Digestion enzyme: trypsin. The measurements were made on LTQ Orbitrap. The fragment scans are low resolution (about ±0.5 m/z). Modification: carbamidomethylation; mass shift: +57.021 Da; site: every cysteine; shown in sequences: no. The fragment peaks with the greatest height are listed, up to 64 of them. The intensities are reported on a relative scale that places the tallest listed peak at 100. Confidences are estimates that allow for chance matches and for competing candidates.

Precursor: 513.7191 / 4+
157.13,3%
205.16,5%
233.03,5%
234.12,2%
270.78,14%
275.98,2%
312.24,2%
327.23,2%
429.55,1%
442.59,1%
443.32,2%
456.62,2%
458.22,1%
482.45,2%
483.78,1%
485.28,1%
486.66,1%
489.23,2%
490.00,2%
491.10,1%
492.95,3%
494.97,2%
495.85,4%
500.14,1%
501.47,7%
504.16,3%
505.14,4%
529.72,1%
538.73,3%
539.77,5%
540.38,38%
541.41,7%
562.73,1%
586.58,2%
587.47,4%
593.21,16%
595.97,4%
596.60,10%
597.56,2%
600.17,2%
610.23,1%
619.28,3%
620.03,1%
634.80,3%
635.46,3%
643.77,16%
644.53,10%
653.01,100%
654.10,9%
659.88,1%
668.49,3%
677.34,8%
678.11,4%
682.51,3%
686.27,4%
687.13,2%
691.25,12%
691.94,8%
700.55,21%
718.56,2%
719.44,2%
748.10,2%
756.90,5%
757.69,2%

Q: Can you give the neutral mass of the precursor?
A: Neutral mass = 4 × (m/z − 1.00728) = 2050.847 Da.

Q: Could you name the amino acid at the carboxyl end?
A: Arginine, symbol R.

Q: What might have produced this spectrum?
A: DCCDYQHGYSIIPMHR
Reliability: firm, 99%

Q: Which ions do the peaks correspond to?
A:
- 443.32: y3
- 540.38: y4
- 270.78: y4^2
- 653.01: y5
- 593.21: y14^3
- 643.77: b10^2
- 700.55: b11^2
- 756.90: b12^2
- 691.25: b11-18^2
- 541.41: y4 isotope
- 654.10: y5 isotope

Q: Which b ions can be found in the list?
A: b10, b11 and b12.